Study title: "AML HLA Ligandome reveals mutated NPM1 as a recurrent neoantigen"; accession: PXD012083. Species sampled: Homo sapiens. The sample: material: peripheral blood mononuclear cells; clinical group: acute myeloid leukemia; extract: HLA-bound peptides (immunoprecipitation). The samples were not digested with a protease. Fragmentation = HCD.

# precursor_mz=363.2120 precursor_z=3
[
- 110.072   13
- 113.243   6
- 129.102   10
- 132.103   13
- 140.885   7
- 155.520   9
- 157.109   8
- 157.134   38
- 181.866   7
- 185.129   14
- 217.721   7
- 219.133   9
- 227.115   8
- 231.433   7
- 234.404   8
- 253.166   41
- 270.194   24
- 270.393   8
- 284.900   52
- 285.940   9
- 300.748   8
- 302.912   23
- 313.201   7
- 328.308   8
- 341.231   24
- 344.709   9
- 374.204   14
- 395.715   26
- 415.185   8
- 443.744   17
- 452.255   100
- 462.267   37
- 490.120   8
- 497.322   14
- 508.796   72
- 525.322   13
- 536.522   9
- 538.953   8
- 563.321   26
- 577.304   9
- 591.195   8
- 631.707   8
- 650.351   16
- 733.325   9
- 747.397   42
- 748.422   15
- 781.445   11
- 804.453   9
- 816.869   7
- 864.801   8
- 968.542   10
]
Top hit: ALRPSTSRSL
Posterior probability: 99%
Chemical formula: C45H82N16O15 | Monoisotopic mass: 1086.6146 Da | Precursor mass error: -0.4 ppm | Share of listed intensity explained: 54% | Source protein: Vimentin (VIM, P08670) | Position in protein: 43-52 | Taxon: Homo sapiens | Order not shown by the fragments: S7-R8
Fragment assignments: 132.103 [y_1], 157.134 [a_2], 185.129 [b_2], 219.133 [y_2], 270.194 [internal LR], 341.231 [b_3], 374.204 [y_7++], 443.744 [y_8-NH3++], 452.255 [y_8++], 462.267 [y_4], 497.322 [a_5], 508.796 [y_9++], 525.322 [b_5], 563.321 [y_5], 650.351 [y_6], 747.397 [y_7]